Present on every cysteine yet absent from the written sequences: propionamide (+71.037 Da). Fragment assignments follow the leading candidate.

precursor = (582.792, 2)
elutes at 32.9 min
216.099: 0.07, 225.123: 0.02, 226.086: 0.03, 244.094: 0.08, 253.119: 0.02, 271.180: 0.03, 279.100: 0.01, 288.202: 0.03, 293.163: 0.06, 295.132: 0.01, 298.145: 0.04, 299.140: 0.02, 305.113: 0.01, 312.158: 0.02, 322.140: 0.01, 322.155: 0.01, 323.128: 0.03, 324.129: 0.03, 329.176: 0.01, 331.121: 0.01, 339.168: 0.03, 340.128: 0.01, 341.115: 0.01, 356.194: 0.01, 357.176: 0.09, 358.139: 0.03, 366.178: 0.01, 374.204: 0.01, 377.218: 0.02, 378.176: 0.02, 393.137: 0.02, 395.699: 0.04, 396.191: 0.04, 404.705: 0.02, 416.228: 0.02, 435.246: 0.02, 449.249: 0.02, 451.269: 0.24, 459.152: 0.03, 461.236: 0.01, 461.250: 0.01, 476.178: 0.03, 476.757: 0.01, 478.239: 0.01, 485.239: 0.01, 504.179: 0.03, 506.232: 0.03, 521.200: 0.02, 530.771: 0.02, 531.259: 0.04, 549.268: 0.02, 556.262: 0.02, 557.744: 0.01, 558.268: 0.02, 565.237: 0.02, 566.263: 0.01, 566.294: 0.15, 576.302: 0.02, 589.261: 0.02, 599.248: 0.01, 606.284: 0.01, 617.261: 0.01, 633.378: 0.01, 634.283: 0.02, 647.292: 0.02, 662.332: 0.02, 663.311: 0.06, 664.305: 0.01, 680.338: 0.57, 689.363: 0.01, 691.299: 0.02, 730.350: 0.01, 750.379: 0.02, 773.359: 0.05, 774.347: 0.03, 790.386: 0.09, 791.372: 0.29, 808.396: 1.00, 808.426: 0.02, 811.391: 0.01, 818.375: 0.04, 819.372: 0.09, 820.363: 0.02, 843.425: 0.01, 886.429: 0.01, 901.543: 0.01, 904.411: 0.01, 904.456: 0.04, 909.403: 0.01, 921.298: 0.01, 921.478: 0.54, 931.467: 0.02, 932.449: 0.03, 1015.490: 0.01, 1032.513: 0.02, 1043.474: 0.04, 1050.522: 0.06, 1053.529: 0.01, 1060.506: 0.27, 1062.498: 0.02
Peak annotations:
  288.202 y2 +LR
  451.269 y3 +Y
  566.294 y4 +D
  680.338 y5 +N
  808.396 y6 +Q
  404.705 y6(2+)
  921.478 y7 +I
  461.236 y7(2+)
  1050.522 y8 +E
  244.094 b2 +NE
  357.176 b3 +I
  485.239 b4 +Q
  271.180 y2-NH3
  549.268 y4-NH3
  662.332 y5-H2O
  663.311 y5-NH3
  790.386 y6-H2O
  791.372 y6-NH3
  395.699 y6-H2O(2+)
  396.191 y6-NH3(2+)
  904.456 y7-NH3
  1032.513 y8-H2O
  226.086 b2-H2O
  339.168 b3-H2O
  216.099 a2
  329.176 a3
  279.100 internal DY
  356.194 internal IQN
  358.139 internal QND
  521.200 internal QNDY
What it could be:
1. NEIQNDYLR [near certain, 99%]
PTMs: none | Intensity explained: 69% | Bonds covered: 7 of 8 | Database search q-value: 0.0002 | Protein: 1-phosphatidylinositol 4,5-bisphosphate phosphodiesterase beta-1 (PLCB1, Q9NQ66) | Residues: 953-961 | Protein's organism: Homo sapiens | Peptide ends: one end was not made by the enzyme | Order taken from the database: L8-R9

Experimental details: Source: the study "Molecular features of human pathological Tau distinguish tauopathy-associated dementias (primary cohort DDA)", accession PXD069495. Source species: Homo sapiens. Sample details: material: cerebral cortex; clinical group: Alzheimer disease; extract: sarkosyl-insoluble fraction. Digestion enzyme: trypsin. Acquired on timsTOF Pro.